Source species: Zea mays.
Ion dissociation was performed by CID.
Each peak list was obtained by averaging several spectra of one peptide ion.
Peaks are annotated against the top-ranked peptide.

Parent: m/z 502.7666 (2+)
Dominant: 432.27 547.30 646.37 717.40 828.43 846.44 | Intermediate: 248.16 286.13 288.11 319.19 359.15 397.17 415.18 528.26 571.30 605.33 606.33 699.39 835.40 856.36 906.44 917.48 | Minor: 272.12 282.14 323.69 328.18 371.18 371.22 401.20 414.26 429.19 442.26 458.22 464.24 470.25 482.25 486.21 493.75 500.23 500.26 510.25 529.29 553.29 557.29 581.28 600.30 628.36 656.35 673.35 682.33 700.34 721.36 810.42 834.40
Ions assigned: {"248.16": "y2 +TK", "319.19": "y3 +A", "432.27": "y4 +L", "547.30": "y5 +D", "646.37": "y6 +V", "323.69": "y6++", "717.40": "y7 +A", "846.44": "y8 +E", "917.48": "y9 +A", "288.11": "b3 +SAE", "359.15": "b4 +A", "458.22": "b5 +V", "414.26": "y4-H2O", "529.29": "y5-H2O", "628.36": "y6-H2O", "699.39": "y7-H2O", "828.43": "y8-H2O", "493.75": "precursor-H2O++", "272.12": "int. AEA", "286.13": "int. AVD", "328.18": "int. VDL", "371.18": "int. AEAV", "401.20": "int. DLAT", "415.18": "int. EAVD"}
Proposed peptides: {"SAEAVDLATK": 0.99}
Modifications: none
Calculated mass: 1003.5186 Da
Backbone bonds with an ion: 8 of 9
Order not fixed by the main ion series: T9-K10